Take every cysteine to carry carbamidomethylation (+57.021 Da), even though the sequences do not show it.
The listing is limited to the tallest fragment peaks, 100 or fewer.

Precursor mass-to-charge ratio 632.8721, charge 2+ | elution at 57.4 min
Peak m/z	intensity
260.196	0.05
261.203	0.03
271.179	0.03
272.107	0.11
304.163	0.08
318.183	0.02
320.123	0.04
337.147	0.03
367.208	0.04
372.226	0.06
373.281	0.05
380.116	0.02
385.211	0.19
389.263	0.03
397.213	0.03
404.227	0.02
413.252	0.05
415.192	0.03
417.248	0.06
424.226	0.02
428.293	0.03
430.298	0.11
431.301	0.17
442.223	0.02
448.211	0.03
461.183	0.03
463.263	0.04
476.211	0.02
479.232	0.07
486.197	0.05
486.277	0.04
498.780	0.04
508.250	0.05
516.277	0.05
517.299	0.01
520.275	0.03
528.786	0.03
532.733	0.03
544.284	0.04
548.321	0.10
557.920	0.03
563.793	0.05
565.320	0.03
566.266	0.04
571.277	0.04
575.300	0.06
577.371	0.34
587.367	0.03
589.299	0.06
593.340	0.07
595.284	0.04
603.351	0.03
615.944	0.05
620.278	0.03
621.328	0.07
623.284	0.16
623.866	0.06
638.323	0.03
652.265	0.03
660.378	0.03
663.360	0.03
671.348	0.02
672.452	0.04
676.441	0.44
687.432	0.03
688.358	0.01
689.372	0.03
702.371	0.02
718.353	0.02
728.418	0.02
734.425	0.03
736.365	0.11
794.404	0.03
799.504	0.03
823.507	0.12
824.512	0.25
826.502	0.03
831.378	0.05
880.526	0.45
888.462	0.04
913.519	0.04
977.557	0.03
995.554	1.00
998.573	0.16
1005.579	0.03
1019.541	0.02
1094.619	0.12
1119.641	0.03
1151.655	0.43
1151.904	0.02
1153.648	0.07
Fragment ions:
y2: 260.20
y3: 373.28
y4: 430.30
y5: 577.37
y6: 676.44
y7: 823.51
y8: 880.53
y9: 995.55
y10: 1094.62
y11: 1151.66
b4: 385.21
b5: 442.22
b6: 589.30
b7: 688.36
y9-H2O: 977.56
b5-H2O: 424.23
b6-H2O: 571.28
precursor-H2O(2+): 623.87
int GFV: 304.16
int FGI: 318.18
int DGF: 320.12
int VFGI: 417.25
Proposed peptide: LGVDGFVFGILK
Chance of being right: 0.99
Other possibilities: none close
Chemical formula: C62H97N13O15
Share of listed intensity explained: 53%
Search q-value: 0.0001
From protein: PF03932 family protein CutC (cutC, A0A1M7DJU1)
Residues: 87-98
Taxon: Flavobacterium johnsoniae
Precursor neutral mass: 1263.730 Da
Order taken from the database: L11-K12

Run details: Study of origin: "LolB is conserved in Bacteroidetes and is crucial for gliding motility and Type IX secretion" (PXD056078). Derived from Flavobacterium johnsoniae. Digest: trypsin. Run on timsTOF Pro.